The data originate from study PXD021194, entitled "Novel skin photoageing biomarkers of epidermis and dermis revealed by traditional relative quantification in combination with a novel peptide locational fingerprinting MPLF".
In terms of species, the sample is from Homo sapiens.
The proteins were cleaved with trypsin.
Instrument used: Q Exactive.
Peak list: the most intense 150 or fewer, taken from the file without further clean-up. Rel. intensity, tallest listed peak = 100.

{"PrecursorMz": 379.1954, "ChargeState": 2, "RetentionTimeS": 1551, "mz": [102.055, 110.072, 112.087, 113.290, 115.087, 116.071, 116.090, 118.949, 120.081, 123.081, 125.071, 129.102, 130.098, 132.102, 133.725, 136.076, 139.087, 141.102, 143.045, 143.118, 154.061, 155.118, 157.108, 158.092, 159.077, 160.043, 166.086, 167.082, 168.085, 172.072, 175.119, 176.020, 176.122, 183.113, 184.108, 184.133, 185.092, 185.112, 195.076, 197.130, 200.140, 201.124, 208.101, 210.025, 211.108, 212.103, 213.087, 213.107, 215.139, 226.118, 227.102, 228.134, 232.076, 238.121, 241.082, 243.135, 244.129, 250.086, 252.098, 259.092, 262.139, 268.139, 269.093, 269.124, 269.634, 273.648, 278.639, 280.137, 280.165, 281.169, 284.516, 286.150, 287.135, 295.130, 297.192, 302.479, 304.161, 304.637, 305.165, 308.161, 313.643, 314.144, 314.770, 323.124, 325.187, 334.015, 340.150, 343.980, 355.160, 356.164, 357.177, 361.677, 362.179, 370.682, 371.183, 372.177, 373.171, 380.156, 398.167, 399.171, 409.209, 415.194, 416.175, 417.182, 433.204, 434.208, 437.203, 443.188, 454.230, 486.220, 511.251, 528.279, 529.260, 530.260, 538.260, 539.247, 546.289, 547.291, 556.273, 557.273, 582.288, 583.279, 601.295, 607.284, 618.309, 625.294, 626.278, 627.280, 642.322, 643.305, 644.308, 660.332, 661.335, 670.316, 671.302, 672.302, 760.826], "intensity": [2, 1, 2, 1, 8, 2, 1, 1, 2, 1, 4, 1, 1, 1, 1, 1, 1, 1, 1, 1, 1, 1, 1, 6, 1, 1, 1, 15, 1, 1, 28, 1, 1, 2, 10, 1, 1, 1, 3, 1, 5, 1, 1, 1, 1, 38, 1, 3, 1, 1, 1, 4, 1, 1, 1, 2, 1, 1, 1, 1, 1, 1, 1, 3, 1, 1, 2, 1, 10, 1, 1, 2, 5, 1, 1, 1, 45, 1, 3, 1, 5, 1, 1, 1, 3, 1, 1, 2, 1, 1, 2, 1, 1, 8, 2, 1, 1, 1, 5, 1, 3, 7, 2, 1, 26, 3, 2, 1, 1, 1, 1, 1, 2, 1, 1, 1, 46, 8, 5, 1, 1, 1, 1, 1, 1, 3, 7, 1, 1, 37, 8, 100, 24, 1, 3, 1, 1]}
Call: GGLPEER
Est. probability: 0.95
Lower-ranked matches: none close
Elemental formula: C31H52N10O12; Calculated mass: 756.3766 Da; Mass error: -0.5 ppm; Intensity explained: 27%; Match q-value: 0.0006; Protein: Homeobox protein Hox-D10 (HOXD10, P28358); Position in protein: 223-229; Taxon: Homo sapiens; Observed mass: 756.376 Da; Stretches of unproven order: G1-L3
Annotated peaks:
y1 175.12
y2 304.16
y3 433.20
b3 228.13
b4 325.19
b5 454.23
y1-H2O 157.11
y1-NH3 158.09
y2-H2O 286.15
y2-NH3 287.14
y3-H2O 415.19
y3-NH3 416.18
a3 200.14
a4 297.19
precursor-NH3++ 370.68
imm(E) 102.06
imm(R-NH3) 112.09
y1 13C 176.12
y2 13C 305.17
precursor-NH3++ 13C 371.18
y3-NH3 13C 417.18
y3 13C 434.21